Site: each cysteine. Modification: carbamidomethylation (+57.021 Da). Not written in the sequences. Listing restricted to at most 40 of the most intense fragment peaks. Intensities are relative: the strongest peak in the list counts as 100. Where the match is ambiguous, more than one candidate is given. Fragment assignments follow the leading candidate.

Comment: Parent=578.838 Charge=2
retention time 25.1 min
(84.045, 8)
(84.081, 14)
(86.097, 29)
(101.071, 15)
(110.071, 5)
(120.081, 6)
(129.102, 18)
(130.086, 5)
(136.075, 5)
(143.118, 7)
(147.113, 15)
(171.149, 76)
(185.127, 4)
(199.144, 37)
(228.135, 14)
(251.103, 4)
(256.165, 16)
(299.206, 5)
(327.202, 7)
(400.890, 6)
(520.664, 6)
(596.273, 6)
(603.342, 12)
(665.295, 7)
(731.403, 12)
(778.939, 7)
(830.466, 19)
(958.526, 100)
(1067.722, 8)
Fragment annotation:
| m/z | ion |
|---|---|
| 84.045 | imm Q-NH3 |
| 84.081 | imm K-NH3 |
| 86.097 | imm L/I |
| 101.071 | imm Q |
| 129.102 | y(1)-H2O |
| 130.086 | y(1)-NH3 |
| 147.113 | y(1) |
| 171.149 | a(2) |
| 199.144 | b(2) |
| 228.135 | internal VQ |
| 256.165 | b(3) |
| 299.206 | a(4) |
| 327.202 | b(4) |
| 603.342 | y(5) |
| 731.403 | y(6) |
| 830.466 | y(7) |
| 958.526 | y(9) |
Matches: {"VVGAVQTNLQK": 0.99}
Chemical formula: C50H89N15O16 | Share of listed intensity explained: 85% | Backbone bonds with an ion: 6 of 10 | Precursor neutral mass: 1155.661 Da | Order not shown by the fragments: T7-Q10

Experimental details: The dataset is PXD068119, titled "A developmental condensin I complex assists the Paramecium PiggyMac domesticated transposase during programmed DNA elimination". Species sampled: Paramecium tetraurelia. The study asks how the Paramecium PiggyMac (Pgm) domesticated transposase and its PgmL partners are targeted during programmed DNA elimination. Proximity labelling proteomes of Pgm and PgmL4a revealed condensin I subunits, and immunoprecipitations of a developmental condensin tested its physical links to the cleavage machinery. The sample was digested using trypsin. Data were collected on timsTOF Pro 2.